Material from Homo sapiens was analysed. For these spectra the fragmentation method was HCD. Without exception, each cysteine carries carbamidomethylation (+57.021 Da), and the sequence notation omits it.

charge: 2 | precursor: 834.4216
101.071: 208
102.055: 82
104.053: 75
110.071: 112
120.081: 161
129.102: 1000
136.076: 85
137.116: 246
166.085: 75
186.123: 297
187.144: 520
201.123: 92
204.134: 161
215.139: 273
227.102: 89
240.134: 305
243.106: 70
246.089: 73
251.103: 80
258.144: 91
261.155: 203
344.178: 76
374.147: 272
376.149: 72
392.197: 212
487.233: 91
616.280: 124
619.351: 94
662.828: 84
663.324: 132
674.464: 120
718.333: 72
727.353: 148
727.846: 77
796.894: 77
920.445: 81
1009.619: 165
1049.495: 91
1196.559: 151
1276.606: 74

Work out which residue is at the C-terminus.
G (glycine).

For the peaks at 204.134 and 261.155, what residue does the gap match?
The residue mass of glycine (G) is 57.021, which matches the gap of 57.021.

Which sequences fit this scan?
TIEKFEKEAAEMGKG
Certainty: high
Also possible: none found

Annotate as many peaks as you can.
204.134 y2 +KG, 261.155 y3 +G, 392.197 y4 +M, 663.324 y7 +AAE, 920.445 y9 +KE, 1049.495 y10 +E, 1196.559 y11 +F, 662.828 y12^2 +K, 727.353 y13^2 +E, 215.139 b2 +TI, 344.178 b3 +E, 619.351 b5 +KF, 796.894 b14^2, 186.123 y2-18, 187.144 a2, 102.055 E immonium, 104.053 M immonium, 120.081 F immonium

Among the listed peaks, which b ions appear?
b2, b3, b5 and b14.